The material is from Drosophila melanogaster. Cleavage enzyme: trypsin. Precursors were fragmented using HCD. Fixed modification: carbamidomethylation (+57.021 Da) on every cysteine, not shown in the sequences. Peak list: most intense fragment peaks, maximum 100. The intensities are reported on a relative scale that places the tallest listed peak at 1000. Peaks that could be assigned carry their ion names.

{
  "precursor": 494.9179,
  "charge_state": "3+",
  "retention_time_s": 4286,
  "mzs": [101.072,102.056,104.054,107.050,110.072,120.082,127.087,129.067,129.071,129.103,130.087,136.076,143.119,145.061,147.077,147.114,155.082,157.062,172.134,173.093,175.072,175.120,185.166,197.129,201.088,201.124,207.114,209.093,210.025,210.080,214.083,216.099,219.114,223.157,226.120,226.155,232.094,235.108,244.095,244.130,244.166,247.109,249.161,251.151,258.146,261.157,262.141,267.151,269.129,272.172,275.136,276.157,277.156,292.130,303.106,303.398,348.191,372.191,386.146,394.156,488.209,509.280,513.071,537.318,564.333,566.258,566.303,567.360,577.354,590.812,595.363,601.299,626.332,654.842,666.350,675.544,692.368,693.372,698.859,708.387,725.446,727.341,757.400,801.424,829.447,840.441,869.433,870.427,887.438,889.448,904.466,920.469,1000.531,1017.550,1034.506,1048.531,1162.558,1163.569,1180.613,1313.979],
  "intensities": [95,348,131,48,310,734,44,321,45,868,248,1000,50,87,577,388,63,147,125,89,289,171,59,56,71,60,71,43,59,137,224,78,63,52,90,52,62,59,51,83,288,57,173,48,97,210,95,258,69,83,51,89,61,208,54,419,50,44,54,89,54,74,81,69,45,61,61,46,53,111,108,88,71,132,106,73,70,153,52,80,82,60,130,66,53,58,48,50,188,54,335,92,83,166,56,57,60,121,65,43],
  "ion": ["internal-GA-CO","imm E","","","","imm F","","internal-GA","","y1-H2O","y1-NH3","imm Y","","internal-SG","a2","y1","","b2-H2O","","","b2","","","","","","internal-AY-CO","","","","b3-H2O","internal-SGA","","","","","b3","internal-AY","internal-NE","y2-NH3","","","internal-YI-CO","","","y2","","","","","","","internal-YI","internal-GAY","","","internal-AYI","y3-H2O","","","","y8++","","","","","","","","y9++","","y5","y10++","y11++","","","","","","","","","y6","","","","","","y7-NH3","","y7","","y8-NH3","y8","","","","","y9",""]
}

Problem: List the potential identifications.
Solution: {"SSGAYIFRPNENK": "firm, 99%"}